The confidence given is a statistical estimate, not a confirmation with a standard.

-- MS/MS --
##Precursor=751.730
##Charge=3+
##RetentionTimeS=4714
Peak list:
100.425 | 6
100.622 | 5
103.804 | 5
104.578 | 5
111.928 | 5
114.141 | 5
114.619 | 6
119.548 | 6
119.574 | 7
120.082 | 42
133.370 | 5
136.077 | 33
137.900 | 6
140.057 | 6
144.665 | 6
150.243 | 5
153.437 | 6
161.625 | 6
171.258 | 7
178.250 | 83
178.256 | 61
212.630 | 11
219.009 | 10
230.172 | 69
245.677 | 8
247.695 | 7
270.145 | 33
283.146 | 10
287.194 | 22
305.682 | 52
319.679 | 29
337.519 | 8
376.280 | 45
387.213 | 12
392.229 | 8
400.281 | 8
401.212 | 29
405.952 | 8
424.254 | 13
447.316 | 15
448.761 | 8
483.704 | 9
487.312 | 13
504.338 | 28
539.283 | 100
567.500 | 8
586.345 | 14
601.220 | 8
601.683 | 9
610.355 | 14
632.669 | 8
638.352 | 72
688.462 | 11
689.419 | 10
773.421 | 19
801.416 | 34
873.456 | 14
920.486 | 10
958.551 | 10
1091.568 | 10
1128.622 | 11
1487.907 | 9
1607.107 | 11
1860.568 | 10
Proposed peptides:
* (tmt)-GHDVYFLTGTDENAQK(tmt) 99%
Molecular formula: C94[13C]8H155N23[15N]2O32; Theoretical neutral mass: 2252.1479 Da; Cleavages seen: 9 of 15; Protein: Methionine--tRNA ligase (metG, B8FY31); Residues: 38-53; Organism: Desulfitobacterium hafniense; Residues the ladder does not order: F6-T8, G9-E12, N13-A14
Ion assignments:
539.283 b3
638.352 b4
230.172 tag ion
376.280 y1
120.082 immonium F
801.416 b5
270.145 b3++
136.077 immonium Y
319.679 b4++
401.212 b5++
504.338 y2
287.194 b1
773.421 a5
610.355 a4
487.312 y2-NH3
424.254 b2
212.630 b2++
1091.568 y8
689.419 y4

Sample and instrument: Sampled organism(s): Desulfitobacterium hafniense DCB-2. Sample conditions: strain: DCB-2; material: cells; extract: OFF-Gel peptide fraction; fraction: 02. Digestion: trypsin. Acquired on Orbitrap Fusion Lumos with HCD.